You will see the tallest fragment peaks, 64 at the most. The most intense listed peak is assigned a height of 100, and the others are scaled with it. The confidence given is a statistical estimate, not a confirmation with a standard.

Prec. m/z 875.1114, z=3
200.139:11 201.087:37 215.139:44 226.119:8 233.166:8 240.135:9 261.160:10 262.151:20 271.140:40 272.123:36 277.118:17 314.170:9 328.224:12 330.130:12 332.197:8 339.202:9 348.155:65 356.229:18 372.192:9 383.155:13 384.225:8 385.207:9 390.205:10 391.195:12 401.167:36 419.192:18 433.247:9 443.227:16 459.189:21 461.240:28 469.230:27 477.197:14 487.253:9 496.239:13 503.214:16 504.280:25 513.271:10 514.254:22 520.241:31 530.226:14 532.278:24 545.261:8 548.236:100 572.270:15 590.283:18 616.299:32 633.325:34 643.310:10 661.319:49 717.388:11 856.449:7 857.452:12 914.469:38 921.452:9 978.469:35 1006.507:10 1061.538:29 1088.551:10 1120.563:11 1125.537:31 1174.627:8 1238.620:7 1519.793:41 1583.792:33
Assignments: 262.151 = y2 +SR | 391.195 = y3 +E | 504.280 = y4 +L | 717.388 = y6 +NV | 921.452 = y8 +GM[Oxidation] | 978.469 = y9 +G | 1125.537 = y10 +F | 1238.620 = y11 +L | 1583.792 = y14 +PFT | 856.449 = y15++ +K | 1006.507 = y18++ +AND | 1120.563 = y20++ +EV | 271.140 = b3 +VGN | 384.225 = b4 +I | 513.271 = b5 +E | 487.253 = y4-NH3 | 857.452 = y8-CH4SO | 914.469 = y9-CH4SO | 1061.538 = y10-CH4SO | 1174.627 = y11-CH4SO | 1519.793 = y14-CH4SO | 1088.551 = y20-CH4SO++ | 496.239 = b5-NH3 | 356.229 = a4
Proposed sequence: VGNIEVANDKPFTLFGGM[Oxidation]NVLESR
Posterior probability: 0.99
Elemental formula: C115H183N31O37S | Error: +0.5 ppm | Intensity explained: 34% | Cleavages seen: 14 of 23 | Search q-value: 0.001 | Precursor neutral mass: 2622.312 Da

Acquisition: The sample: organism: Anoplocephala perfoliata; material: excretory-secretory products (culture supernatant of adult worms); medium: supplemented DMEM; time: 5 h in vitro maintenance. Enzymatic digestion was performed using trypsin. Which instrument? Q Exactive HF.